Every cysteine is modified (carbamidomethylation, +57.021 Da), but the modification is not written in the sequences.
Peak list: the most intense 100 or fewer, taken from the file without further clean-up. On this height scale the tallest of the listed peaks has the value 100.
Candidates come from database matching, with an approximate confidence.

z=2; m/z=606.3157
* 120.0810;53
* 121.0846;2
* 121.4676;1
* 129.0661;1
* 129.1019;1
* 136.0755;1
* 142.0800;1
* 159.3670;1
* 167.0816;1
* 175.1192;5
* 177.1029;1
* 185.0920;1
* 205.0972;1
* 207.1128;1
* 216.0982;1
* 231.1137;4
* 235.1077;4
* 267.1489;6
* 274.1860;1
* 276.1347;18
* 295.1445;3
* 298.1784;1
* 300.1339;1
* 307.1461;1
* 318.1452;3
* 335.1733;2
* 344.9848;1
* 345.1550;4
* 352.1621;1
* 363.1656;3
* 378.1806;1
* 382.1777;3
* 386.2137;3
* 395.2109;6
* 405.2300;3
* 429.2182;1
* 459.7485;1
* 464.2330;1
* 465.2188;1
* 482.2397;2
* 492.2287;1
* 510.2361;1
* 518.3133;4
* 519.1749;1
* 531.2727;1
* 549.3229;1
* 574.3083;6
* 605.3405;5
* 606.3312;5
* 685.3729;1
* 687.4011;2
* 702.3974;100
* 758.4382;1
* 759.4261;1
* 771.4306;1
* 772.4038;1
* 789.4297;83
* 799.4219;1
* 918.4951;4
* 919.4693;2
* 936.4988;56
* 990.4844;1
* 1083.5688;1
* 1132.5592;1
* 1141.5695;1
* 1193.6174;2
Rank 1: AGFFSPSLMVR (0.99)
Mods: none
Chemical formula: C56H86N14O14S
Theoretical neutral mass: 1210.6169 Da
Mass error: -0.0 ppm
Explained intensity: 85%
Backbone bonds with an ion: 8 of 10
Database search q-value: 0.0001
Fragment annotation:
mz,ion
175.12,y1
274.19,y2
405.23,y3
518.31,y4
702.40,y6
789.43,y7
936.50,y8
1083.57,y9
129.07,b2
276.13,b3
510.24,b5
685.37,y6-17
772.40,y7-17
386.21,y7-18^2
918.50,y8-18
919.47,y8-17
459.75,y8-18^2
492.23,b5-18
482.24,a5
167.08,int SP-18
177.10,int GF-28
185.09,int SP
205.10,int GF
207.11,int FS-28
235.11,int FS
267.15,int FF-28
295.14,int FF
298.18,int PSL
382.18,int FFS
429.22,int PSLM
120.08,F immonium
121.08,F immonium iso1

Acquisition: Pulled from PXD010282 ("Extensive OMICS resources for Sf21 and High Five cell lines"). The study covers Spodoptera frugiperda and Trichoplusia ni. Recorded for this sample: strain: High Five; material: cells; extract: tryptic peptides, high pH reversed-phase prefractionated; method: MaxQuant Andromeda peak list, HCD FTMS. Proteins were proteolysed with trypsin. Charge deconvolution was applied to those fragments whose charge was readable.